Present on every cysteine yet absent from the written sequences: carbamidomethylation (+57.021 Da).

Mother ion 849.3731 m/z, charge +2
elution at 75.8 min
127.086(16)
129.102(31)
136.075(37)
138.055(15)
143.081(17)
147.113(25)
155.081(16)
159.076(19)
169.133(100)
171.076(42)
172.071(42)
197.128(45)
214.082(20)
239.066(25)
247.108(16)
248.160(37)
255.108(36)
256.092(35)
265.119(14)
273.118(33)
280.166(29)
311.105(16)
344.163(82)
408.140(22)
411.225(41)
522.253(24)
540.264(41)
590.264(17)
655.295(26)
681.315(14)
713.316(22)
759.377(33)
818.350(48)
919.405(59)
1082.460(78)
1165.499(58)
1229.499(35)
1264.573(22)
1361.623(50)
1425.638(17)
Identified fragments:
147.113  y1
248.160  y2
411.225  y3
540.264  y4
655.295  y5
818.350  y6
919.405  y7
1082.460  y8
1229.499  y9
1425.638  y11
713.316  y11^2+
172.071  b2
273.118  b3
129.102  y1-18
522.253  y4-18
1165.499  y9-64
1264.573  y10-64
1361.623  y11-64
681.315  y11-64^2+
255.108  b3-18
256.092  b3-17
159.076  int(GT)
169.133  int(PV-28)
197.128  int(PV)
247.108  int(YT-18)
265.119  int(YT)
311.105  int(M[+15.9949]Y)
344.163  int(PVM[+15.9949])
408.140  int(YDE)
136.075  Imm-Y
Best candidate: NGTPVM[+15.9949]YTYDEYTK
ID confidence: confident, 99%
Molecular formula: C75H108N16O27S | Intensity explained: 83% | Bonds covered: 11 of 13 | Protein: Collagen alpha-1(X) chain (COL10A1, Q03692) | Residues: 617-630 | Order not shown by the fragments: N1-G2, P4-V5

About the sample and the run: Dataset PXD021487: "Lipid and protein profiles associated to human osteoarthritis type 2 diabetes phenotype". Organism: Homo sapiens. Recorded for this sample: material: cartilage tissue; clinical group: osteoarthritis; extract: tryptic peptide digest. The peptides come from proteins digested with trypsin. Mass spectrometer Q Exactive, fragmentation HCD.